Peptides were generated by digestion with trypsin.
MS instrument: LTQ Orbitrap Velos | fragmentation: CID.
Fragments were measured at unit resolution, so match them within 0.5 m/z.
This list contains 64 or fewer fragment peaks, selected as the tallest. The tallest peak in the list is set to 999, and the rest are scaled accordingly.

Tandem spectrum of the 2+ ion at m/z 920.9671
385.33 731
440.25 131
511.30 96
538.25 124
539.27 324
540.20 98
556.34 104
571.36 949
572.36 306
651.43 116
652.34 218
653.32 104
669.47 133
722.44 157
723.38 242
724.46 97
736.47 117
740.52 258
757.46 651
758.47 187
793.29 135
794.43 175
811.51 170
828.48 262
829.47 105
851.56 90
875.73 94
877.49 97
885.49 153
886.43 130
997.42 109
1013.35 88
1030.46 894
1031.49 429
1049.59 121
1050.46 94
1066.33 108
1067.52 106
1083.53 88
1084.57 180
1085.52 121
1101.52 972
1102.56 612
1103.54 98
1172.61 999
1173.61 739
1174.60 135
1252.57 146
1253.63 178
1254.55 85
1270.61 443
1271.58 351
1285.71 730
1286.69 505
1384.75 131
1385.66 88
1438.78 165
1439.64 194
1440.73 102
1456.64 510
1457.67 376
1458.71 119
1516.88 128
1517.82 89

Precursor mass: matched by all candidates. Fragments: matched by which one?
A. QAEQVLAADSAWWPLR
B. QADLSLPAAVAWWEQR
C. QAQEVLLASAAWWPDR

(A)
Count the b and y ions that match: 17 for A, 1 for B and 6 for C.

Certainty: 0.99
Ions assigned: y3 at 385.33 | y4 at 571.36 | y5 at 757.46 | y6 at 828.48 | y8 at 1030.46 | y9 at 1101.52 | y10 at 1172.61 | y11 at 1285.71 | y12 at 1384.75 | b5 at 556.34 | b6 at 669.47 | b7 at 740.52 | b8 at 811.51 | b11 at 1084.57 | b12 at 1270.61 | b13 at 1456.64 | y9-H2O at 1083.53 | b4-NH3 at 440.25 | b5-H2O at 538.25 | b5-NH3 at 539.27 | b6-H2O at 651.43 | b6-NH3 at 652.34 | b7-H2O at 722.44 | b7-NH3 at 723.38 | b8-NH3 at 794.43 | b12-H2O at 1252.57 | b12-NH3 at 1253.63 | b13-H2O at 1438.78 | b13-NH3 at 1439.64 | b5-NH3 isotope at 540.20 | y4 isotope at 572.36 | b6-NH3 isotope at 653.32 | b7-NH3 isotope at 724.46 | y5 isotope at 758.47 | y6 isotope at 829.47 | y8 isotope at 1031.49 | b11 isotope at 1085.52 | y9 isotope at 1102.56 | y10 isotope at 1173.61 | b12-NH3 isotope at 1254.55 | b12 isotope at 1271.58 | y11 isotope at 1286.69 | y12 isotope at 1385.66 | b13-NH3 isotope at 1440.73 | b13 isotope at 1457.67